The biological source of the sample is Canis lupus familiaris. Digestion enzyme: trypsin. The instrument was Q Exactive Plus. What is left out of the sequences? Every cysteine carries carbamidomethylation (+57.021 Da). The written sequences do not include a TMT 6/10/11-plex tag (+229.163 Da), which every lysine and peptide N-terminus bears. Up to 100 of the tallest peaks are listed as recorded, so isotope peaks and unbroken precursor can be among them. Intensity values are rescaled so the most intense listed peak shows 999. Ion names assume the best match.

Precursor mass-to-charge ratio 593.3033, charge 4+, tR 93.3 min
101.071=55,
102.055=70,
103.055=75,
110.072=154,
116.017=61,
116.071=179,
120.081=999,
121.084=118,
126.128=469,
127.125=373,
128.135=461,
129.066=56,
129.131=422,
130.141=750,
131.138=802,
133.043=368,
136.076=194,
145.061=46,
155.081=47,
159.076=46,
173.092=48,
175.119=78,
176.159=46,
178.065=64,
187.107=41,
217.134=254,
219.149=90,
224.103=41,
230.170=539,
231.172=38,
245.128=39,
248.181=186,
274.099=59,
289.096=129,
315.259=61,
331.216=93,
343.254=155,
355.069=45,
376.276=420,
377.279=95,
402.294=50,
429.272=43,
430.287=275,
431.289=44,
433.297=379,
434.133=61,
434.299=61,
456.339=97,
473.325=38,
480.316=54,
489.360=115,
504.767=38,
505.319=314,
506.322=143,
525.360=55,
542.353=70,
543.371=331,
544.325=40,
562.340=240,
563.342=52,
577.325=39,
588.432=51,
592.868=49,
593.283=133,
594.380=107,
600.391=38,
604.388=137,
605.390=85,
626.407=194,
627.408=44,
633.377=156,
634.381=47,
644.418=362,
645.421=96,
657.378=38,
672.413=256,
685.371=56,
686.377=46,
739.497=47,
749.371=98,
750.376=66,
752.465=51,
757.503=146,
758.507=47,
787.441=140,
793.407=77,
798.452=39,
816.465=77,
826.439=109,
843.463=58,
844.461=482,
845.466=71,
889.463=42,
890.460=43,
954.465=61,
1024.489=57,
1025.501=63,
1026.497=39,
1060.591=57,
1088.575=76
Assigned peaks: 376.276: y1, 433.297: y2, 562.340: y3, 633.377: y4, 793.407: y5, 343.254: b1, 456.339: b2, 543.371: b3, 644.418: b4, 757.503: b5, 544.325: y3-H2O, 525.360: b3-H2O, 626.407: b4-H2O, 739.497: b5-H2O, 315.259: a1, 434.133: int. CSAD, 101.071: imm(Q), 102.055: imm(E), 133.043: imm(C(cam)), 230.170: tag ion, 126.128: tag reporter, 127.125: tag reporter, 128.135: tag reporter, 129.131: tag reporter, 130.141: tag reporter, 131.138: tag reporter, 231.172: tag ion iso1, 377.279: y1 iso1, 434.299: y2 iso1, 563.342: y3 iso1, 627.408: b4-H2O iso1, 634.381: y4 iso1, 645.421: b4 iso1, 758.507: b5 iso1
Peptide: LLSTLCSADVCQCAEGK (confidence 99%)
PTMs: only the fixed ones
Share of listed intensity explained: 52%
Bonds covered: 10 of 16
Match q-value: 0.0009
Precursor neutral mass: 2369.184 Da
Order not shown by the fragments: C6-Q12